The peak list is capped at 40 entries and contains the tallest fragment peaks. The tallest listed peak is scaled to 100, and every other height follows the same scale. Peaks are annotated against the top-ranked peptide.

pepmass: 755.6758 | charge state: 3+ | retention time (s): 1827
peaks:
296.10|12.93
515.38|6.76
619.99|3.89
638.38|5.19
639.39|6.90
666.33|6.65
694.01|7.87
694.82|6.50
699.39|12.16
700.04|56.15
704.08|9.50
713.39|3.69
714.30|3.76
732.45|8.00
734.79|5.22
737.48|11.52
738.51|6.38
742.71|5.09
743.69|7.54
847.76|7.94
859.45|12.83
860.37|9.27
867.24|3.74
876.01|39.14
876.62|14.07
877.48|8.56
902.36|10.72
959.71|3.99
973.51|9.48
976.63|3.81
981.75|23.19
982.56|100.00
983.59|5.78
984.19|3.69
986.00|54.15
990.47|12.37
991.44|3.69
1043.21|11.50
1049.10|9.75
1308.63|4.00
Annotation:
- y(2), 296.10
- y(8), 859.45
- y(9), 990.47
- y(14)++, 713.39
- y(18)++, 847.76
- y(19)++, 876.01
- y(21)++, 981.75
- y(22)++, 1049.10
- y(22)+++, 700.04
- b(5), 515.38
- b(15)++, 638.38
- b(16)++, 704.08
- b(23)++, 1043.21
- y(9) 13C, 991.44
Sequences that fit:
* APK[+6.0201]PDGPGGGPGGSHMGGNYGDDR[+6.0201] (90%)
Mods: a heavy SILAC label on K3 and a heavy SILAC label on R24
Chemical formula: C80[13C]12H137N31O34S
Bond coverage: 9 of 23
From protein: RNA-binding protein FUS (FUS, P35637)
Measured neutral mass: 2264.006 Da
Order not fixed by the main ion series: A1-P2, P4-D5, P7-G10, P11-H15, G17-D22

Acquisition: Sample: Homo sapiens. The study looks for protein interaction partners of IFITM1 in SiHa cervical cancer cells, to explain how IFITM1/3 support interferon gamma induced synthesis of proteins such as HLA-B. SBP-tagged IFITM1 or empty SBP vector was expressed in SILAC light or heavy labelled cells, and streptavidin pull-downs at 24 h and 48 h after transfection were mixed and analysed by LC-MS/MS. Recorded for this sample: strain: SiHa; material: cell lysate streptavidin pull-down eluate; time: 24 h after transfection; extract: streptavidin affinity purification; silac mix: SBP-IFITM1 pull-down vs SBP-empty vector pull-down. Peptides were produced with trypsin as the protease. MS/MS on LTQ Orbitrap Elite, fragmentation by CID. The fragment scans are low resolution (about ±0.5 m/z).